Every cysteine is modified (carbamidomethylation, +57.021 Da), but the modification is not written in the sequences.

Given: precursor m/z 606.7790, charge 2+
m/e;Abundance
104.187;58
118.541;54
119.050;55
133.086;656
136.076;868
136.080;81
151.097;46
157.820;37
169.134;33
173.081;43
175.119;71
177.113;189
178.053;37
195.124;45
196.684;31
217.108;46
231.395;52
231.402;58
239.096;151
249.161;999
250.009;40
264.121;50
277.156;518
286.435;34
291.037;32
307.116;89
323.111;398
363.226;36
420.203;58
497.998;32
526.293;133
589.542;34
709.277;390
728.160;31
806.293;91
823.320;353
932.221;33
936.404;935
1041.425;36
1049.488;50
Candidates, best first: no reliable match
Neutral mass: 1211.543 Da

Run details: Species: Mus musculus. Cleaved with trypsin. What were the spectra measured on? Q Exactive HF. These are deconvoluted peaks, so an ion of higher charge, the precursor included, can appear at its 1+ m/z.